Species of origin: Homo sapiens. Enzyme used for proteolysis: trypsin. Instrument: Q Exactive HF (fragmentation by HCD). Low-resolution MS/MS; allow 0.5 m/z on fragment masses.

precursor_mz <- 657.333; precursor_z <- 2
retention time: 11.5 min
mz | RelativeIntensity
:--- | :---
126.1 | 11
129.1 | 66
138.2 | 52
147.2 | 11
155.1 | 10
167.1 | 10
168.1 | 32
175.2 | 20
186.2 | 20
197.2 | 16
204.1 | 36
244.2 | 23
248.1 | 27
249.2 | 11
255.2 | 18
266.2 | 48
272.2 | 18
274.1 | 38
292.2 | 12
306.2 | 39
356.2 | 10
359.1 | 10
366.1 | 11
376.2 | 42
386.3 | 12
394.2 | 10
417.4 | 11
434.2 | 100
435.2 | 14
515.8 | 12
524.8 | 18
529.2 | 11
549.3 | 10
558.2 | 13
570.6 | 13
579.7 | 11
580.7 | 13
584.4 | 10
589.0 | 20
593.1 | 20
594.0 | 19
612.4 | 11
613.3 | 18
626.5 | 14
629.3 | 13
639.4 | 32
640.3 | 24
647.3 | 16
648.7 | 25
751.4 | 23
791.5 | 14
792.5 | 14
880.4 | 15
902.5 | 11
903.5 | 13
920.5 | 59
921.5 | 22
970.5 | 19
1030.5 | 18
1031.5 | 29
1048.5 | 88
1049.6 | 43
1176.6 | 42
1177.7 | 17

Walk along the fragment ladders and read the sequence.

Given a precursor m/z of 657.333 and a charge of 2+, the neutral mass equals 1312.651 Da.

Here is the y series, read from the C-terminus and starting from water plus a proton (19.018):
y1 147.2: +128.2 = K/Q
y3 434.2: +287.0 = a gap consistent with M + R, or T + W
y4 549.3: +115.1 = D
y6 791.5: +242.2 = a gap consistent with E + L/I, or K/Q + N
y7 920.5: +129.0 = E
y8 1048.5: +128.0 = K/Q
y9 1176.6: +128.1 = K/Q
From the final y ion to the whole peptide (MH+): 137.1 = H

Beginning at a proton (1.007), read the b ions from the N-terminus:
b2 266.2: +265.2 = a gap consistent with H + K/Q
b3 394.2: +128.0 = K/Q
b? 880.4: +486.2 = residues left unassigned
Difference between MH+ less water and the last b ion: 415.2 = residues left unassigned

Putting the steps together: H(K/Q)(K/Q)E(242.2 Da)D(287.0 Da)(K/Q). This is not a full sequence.

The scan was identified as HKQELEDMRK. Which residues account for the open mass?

LE weighs 242.127, for the gap of 242.2.
MR weighs 287.142, for the gap of 287.0.
The whole peptide comes to 1312.656 Da, against 1312.651 measured.

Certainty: high, 99%
Peaks accounted for:
y1-H2O: 129.1
y1: 147.2
b2-H2O: 248.1
b2: 266.2
b3-H2O: 376.2
b3: 394.2
y3: 434.2
y3 M+1: 435.2
y8^2: 524.8
y4: 549.3
y9^2: 589.0
y6: 791.5
b7: 880.4
y7: 920.5
y7 M+1: 921.5
y8-H2O: 1030.5
y8-NH3: 1031.5
y8: 1048.5
y8 M+1: 1049.6
y9: 1176.6
y9 M+1: 1177.7